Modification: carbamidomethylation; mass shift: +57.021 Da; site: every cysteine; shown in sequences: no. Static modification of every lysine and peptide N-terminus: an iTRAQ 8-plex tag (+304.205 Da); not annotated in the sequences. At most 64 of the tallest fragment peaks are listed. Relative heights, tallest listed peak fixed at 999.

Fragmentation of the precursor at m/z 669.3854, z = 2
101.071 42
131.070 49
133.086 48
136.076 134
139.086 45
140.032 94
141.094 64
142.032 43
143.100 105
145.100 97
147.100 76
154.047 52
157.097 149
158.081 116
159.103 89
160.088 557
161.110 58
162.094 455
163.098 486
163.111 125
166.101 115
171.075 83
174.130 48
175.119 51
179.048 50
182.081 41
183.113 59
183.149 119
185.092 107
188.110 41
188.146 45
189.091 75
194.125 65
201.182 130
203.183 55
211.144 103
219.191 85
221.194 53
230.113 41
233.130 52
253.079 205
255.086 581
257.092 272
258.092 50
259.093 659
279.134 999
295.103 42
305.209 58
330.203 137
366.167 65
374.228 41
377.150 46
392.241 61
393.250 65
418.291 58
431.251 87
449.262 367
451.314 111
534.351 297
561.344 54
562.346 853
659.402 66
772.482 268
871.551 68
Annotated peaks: 136.076: immonium Y | 182.081: y1 | 279.134: y2 | 305.209: cleaved tag | 366.167: y3 | 392.241: b1 | 431.251: b2-H2O | 449.262: b2 | 534.351: a3 | 562.346: b3 | 659.402: b4 | 772.482: b5 | 871.551: b6
Suggested sequence: SGIPIVTSPY
Conf.: almost certain
Mods: only the fixed ones
Calculated monoisotopic mass: 1336.7545 Da
Explained intensity: 34%
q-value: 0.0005
Protein: Complement C3 (C3, P01024)
Location: 344-353
Neutral mass: 1336.756 Da

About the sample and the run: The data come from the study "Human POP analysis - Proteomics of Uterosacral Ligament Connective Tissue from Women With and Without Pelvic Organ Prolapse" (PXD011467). The sample derives from Homo sapiens. Cleavage enzyme: trypsin. The measurements were made on Q Exactive.